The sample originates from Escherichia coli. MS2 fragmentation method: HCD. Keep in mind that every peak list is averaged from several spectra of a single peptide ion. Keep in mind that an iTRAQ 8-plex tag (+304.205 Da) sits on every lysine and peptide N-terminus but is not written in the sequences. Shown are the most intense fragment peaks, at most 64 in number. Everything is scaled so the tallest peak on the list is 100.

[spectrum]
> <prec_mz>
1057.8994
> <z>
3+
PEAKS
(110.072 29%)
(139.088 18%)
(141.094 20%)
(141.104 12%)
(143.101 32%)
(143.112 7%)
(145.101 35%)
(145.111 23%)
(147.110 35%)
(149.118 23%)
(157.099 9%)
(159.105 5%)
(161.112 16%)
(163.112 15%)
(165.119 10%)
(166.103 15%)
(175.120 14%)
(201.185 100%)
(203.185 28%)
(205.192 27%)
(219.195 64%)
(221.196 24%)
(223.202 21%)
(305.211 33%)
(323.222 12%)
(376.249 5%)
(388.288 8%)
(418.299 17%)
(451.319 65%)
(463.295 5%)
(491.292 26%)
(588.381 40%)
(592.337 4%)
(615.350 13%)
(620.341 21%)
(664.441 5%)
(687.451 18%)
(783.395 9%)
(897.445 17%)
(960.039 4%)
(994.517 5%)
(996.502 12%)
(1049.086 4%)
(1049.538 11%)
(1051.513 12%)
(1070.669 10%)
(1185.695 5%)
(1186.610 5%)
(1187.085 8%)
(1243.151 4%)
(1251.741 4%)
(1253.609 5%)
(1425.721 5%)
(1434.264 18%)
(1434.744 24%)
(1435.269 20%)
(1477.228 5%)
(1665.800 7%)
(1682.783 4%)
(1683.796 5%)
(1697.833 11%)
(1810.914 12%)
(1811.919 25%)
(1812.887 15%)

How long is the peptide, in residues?
It contains 19 residues.

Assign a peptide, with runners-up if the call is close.
#1 WEYNVQEGKEDDVGNIVHK (confidence 99%)

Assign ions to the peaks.
H immonium 110.07; tag ion 305.21; y1 451.32; a1 463.30; b1 491.29; y2 588.38; a2 592.34; b2 620.34; y3 687.45; b3 783.40; b4 897.45; y12(2+) 960.04; b5 996.50; b12(2+) 1051.51; y7 1070.67; y8 1185.70; b15(2+) 1186.61; b16(2+) 1243.15; b7 1253.61

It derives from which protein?
tRNA hydroxylation protein P (trhP, P76403), residues 199 to 217.

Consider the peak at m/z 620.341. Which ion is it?
m/z 620.341 = b2; the first 2 residues (WE), charge 1+.

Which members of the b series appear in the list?
b1, b2, b3, b4, b5, b7, b12, b15 and b16.

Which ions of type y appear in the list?
y1, y2, y3, y7, y8 and y12.